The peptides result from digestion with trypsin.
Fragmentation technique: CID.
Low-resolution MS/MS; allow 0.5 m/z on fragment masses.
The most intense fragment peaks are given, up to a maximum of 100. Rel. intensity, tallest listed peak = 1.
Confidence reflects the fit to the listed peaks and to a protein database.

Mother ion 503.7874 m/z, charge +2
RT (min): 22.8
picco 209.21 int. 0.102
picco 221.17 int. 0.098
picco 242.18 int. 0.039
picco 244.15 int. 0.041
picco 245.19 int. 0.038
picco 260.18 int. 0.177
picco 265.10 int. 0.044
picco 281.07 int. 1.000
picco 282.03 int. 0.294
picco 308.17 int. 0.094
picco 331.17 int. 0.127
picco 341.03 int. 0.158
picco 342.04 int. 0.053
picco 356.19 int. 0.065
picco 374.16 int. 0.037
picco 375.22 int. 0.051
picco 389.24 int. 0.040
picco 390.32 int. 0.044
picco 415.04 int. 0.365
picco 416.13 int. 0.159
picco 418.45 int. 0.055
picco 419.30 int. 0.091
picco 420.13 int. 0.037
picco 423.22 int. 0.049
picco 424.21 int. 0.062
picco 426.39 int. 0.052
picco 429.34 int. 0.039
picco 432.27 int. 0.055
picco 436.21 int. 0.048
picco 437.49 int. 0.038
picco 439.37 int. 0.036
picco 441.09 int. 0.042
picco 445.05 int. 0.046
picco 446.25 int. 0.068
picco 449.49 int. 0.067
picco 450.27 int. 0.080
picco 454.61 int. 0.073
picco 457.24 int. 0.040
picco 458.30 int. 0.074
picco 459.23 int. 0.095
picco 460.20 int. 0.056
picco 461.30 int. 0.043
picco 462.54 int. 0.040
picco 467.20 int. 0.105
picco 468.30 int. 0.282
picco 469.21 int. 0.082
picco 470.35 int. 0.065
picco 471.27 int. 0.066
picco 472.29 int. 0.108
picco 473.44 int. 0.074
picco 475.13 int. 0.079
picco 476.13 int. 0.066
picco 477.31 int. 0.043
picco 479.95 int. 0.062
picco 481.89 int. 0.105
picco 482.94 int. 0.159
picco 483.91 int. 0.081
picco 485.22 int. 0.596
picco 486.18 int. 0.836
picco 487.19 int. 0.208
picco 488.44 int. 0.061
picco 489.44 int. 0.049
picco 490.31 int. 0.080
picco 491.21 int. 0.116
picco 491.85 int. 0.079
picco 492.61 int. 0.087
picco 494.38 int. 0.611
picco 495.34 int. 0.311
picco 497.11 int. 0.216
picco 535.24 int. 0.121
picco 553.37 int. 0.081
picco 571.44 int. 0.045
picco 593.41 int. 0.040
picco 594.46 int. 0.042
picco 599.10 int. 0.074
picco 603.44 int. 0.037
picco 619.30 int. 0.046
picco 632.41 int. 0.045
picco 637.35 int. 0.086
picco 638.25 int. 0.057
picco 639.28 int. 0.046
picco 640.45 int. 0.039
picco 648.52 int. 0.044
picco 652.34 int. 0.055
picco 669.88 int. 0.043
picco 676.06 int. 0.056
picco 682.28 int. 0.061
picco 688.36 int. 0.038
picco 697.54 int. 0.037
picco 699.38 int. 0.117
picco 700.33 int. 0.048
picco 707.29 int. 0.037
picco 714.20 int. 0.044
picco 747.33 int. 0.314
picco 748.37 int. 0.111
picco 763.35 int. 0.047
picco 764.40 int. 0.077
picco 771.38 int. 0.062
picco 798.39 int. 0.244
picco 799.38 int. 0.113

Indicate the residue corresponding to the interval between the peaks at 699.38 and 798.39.
That is a gap of 99.01, so it matches valine (V) (residue mass 99.07).

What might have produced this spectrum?
AHVQVPDLK
Reliability: 99%

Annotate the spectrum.
494.38: p-H2O++, 747.33: b7+, 468.30: y8++, 798.39: y7+, 260.18: y2+, 535.24: b5+, 699.38: y6+, 799.38: y7+ isotope, 748.37: b7+ isotope, 472.29: y4+, 209.21: b2+, 308.17: b3+, 375.22: y3+, 436.21: b4+, 700.33: y6+ isotope, 632.41: b6+, 242.18: y2-H2O+